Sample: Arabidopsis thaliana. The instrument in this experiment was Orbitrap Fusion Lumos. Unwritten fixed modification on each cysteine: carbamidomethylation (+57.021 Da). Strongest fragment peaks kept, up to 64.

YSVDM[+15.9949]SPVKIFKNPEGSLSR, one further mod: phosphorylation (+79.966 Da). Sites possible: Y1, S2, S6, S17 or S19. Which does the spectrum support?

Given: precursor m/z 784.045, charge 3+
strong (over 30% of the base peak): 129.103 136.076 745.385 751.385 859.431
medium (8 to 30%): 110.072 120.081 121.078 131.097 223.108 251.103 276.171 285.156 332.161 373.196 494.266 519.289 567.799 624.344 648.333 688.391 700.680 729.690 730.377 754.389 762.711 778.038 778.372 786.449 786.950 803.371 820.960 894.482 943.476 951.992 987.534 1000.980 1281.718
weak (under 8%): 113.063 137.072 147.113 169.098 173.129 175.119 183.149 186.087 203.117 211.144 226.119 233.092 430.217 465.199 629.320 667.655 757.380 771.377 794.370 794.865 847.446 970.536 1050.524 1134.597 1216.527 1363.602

The modification is located at S6, i.e. YSVDM[+15.9949]S[+79.9663]PVKIFKNPEGSLSR. A fit to b(2) at 251.103, y(16)²⁺ at 943.476 and y(17)²⁺ at 1000.980 is obtained with S6 and not with S2. Modification at S6 explains b(2) at 251.103, y(16)²⁺ at 943.476 and y(17)²⁺ at 1000.980; modification at Y1 does not. The ions y(7)²⁺ at 373.196, y(7) at 745.385 and y(8) at 859.431 fit S6 and not S17.

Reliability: near certain
Fragment ions:
ion	m/z
y(1)	175.12
y(5)	519.29
y(6)	648.33
y(7)	745.39
y(7)²⁺	373.20
y(8)	859.43
y(8)²⁺	430.22
y(9)²⁺	494.27
y(10)	1134.60
y(10)²⁺	567.80
y(11)²⁺	624.34
y(12)²⁺	688.39
y(14)²⁺	786.45
y(16)²⁺	943.48
y(17)²⁺	1000.98
y(17)³⁺	667.66
y(18)²⁺	1050.52
y(18)³⁺	700.68
y(19)³⁺	729.69
b(2)	251.10
b(4)	465.20
b(10)	1216.53
b(11)	1363.60
b(13)²⁺	803.37
y(15)-H3PO4²⁺	820.96
y(16)-H3PO4²⁺	894.48
y(17)-H3PO4²⁺	951.99
b(2)-H2O	233.09
b(3)-H2O	332.16
b(13)-H3PO4²⁺	754.39
b(13)-H2O²⁺	794.37
b(13)-NH3²⁺	794.87
a(2)	223.11
p-H3PO4³⁺	751.39
p-CH4SO³⁺	762.71
p-H2O³⁺	778.04
p-NH3³⁺	778.37
int(FK)	276.17
imm F	120.08
imm Y	136.08
y(14)²⁺ isotope	786.95